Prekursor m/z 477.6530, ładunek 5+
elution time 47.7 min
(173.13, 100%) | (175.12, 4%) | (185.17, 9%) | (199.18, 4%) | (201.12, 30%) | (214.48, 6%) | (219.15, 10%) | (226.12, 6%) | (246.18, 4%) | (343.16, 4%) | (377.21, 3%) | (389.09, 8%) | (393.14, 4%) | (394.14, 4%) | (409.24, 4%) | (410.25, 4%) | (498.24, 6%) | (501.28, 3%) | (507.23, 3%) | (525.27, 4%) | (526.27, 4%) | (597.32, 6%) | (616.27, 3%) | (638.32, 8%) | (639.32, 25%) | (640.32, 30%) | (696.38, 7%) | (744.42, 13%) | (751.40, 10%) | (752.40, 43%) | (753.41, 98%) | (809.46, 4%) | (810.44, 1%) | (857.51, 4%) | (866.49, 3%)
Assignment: FVEFNKDPLNQDKIVVAHDR
P(correct): 0.90
Close rivals: none close
Modifications: none | Formula: C107H166N30O32 | Theoretical neutral mass: 2383.2284 Da | Mass error: +0.1 ppm | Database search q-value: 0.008 | Taxon: Plasmodium falciparum | Observed mass: 2383.229 Da
Marked peaks:
- 175.12: y1
- 219.15: a2
- 498.24: y4
- 597.32: y5
- 696.38: y6
- 809.46: y7

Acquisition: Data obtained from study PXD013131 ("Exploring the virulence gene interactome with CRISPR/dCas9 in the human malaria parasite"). Source species: Plasmodium falciparum 3D7. The sample: strain: 3D7. Digestion: trypsin. MS2 spectra: HCD, acquired on Q Exactive HF-X.